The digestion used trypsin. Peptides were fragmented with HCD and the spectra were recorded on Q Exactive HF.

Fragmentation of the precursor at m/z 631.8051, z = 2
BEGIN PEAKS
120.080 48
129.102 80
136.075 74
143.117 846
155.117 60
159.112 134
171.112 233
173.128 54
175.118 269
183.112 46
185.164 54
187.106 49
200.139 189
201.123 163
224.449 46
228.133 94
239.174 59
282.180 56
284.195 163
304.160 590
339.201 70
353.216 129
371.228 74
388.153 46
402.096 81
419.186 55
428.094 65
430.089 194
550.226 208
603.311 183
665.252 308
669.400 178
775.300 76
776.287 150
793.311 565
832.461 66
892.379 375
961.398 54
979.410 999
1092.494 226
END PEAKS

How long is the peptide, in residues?
Peptide length = 11 residues.

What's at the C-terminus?
R (arginine).

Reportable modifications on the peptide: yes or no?
No modifications to list.

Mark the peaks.
175.118	y1
304.160	y2
419.186	y3
550.226	y4
665.252	y5
793.311	y6
892.379	y7
979.410	y8
1092.494	y9
171.112	b2
284.195	b3
371.228	b4
775.300	y6-H2O
776.287	y6-NH3
388.153	y6-H2O^2
961.398	y8-H2O
353.216	b4-H2O
143.117	a2
159.112	int. SV-CO
173.128	int. LS-CO
183.112	int. LS-H2O
187.106	int. SV
200.139	int. VQ-CO
201.123	int. LS
228.133	int. VQ

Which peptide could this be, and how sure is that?
GILSVQDMDER (0.99)